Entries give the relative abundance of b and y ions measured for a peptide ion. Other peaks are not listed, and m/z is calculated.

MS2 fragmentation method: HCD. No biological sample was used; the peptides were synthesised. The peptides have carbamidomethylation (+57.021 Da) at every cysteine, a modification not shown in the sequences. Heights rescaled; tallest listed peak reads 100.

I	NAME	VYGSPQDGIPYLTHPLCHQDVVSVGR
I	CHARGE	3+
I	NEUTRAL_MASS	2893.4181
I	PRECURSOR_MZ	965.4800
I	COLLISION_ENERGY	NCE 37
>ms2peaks
175.119(12.0) y1
232.140(8.0) y2
263.139(31.0) b2
320.160(19.0) b3
331.209(3.0) y3
407.193(4.0) b4
418.241(17.0) y4
498.765(3.0) y9++
517.309(10.0) y5
578.780(5.0) y10++
616.378(35.0) y6
635.322(3.0) y11++
683.848(28.0) y12++
731.405(10.0) y7
752.378(12.0) y13++
802.902(6.0) y14++
859.463(23.0) y8
940.975(4.0) y16++
989.502(52.0) y17++
996.522(17.0) y9
1046.044(2.0) y18++
1074.555(6.0) y19++
1132.068(4.0) y20++
1156.553(14.0) y10
1244.624(5.0) y22++
1269.637(7.0) y11
1366.690(100.0) y12
1503.749(11.0) y13
1604.796(11.0) y14
1717.880(3.0) y15
1880.944(2.0) y16
1977.996(6.0) y17
//

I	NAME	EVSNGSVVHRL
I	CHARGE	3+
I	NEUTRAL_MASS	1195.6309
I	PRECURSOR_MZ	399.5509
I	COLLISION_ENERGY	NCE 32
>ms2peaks
132.102(8.0) y1
213.135(7.0) y3++
229.118(4.0) b2
262.669(10.0) y4++
288.203(20.0) y2
312.203(6.0) y5++
355.719(9.0) y6++
384.230(23.0) y7++
425.262(83.0) y3
441.251(8.0) y8++
484.767(10.0) y9++
524.330(100.0) y4
534.301(6.0) y10++
623.399(43.0) y5
710.431(21.0) y6
767.452(40.0) y7
881.495(2.0) y8
//

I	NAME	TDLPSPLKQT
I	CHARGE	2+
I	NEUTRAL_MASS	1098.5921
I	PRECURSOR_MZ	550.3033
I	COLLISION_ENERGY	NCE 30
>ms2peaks
120.066(21.0) y1
217.082(89.0) b2
248.124(7.0) y2
293.682(5.0) y5++
330.166(31.0) b3
376.219(17.0) y3
385.724(58.0) y7++
427.219(3.0) b4
442.266(18.0) y8++
489.303(2.0) y4
514.251(3.0) b5
586.356(48.0) y5
611.304(2.0) b6
673.388(19.0) y6
724.388(2.0) b7
770.441(100.0) y7
852.483(3.0) b8
883.525(7.0) y8
980.541(7.0) b9
998.552(3.0) y9
//

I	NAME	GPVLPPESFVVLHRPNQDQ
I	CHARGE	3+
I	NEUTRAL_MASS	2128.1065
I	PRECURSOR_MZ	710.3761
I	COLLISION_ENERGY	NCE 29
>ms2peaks
147.076(2.0) y1
155.081(14.0) b2
254.150(27.0) b3
367.234(7.0) b4
601.258(3.0) y5
757.359(4.0) y6
833.421(13.0) y14++
881.947(100.0) y15++
894.418(4.0) y7
938.489(8.0) y16++
1007.502(4.0) y8
1106.570(3.0) y9
1205.639(1.0) y10
1665.834(1.0) y14
//